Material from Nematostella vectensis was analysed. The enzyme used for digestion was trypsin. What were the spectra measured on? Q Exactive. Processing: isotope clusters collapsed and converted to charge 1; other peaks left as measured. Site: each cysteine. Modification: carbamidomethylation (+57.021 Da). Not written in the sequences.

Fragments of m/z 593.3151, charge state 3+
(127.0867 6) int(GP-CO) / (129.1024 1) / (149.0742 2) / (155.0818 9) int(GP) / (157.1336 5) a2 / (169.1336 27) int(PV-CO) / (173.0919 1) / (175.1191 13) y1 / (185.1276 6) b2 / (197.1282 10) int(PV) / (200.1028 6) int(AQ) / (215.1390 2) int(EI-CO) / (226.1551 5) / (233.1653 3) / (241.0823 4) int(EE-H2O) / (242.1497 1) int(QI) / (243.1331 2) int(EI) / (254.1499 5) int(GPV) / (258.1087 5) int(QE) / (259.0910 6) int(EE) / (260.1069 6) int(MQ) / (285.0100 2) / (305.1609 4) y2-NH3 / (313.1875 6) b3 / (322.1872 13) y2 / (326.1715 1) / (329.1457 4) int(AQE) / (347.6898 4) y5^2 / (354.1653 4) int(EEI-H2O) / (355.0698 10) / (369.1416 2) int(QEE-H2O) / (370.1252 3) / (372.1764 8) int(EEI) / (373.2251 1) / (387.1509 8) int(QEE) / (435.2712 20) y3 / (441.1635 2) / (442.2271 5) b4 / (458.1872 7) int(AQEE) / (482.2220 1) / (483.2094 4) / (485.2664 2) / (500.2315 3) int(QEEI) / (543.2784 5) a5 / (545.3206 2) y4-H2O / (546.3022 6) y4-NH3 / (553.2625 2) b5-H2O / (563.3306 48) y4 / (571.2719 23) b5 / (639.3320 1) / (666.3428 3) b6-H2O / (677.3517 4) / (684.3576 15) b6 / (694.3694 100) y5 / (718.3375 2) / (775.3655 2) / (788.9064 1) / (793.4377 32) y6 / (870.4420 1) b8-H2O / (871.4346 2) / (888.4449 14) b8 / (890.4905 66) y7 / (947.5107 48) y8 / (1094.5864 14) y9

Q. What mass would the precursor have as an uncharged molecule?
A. 1776.923 Da [(m/z − 1.00728) × 3].

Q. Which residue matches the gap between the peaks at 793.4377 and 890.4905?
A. The gap amounts to 97.0528; the matching residue is proline (P) at residue mass 97.0528.

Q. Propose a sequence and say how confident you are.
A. IAQEEIFGPVMQIFR 99%

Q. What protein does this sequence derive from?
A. Aldehyde dehydrogenase domain-containing protein (NEMVEDRAFT_v1g179476, A7RLS5), residues 418 to 432.

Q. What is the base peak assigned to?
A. Peak at m/z 694.3694, assigned y5: the last 5 residues (MQIFR), charge 1+.

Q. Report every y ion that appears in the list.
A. y1, y2, y3, y4, y5, y6, y7, y8 and y9.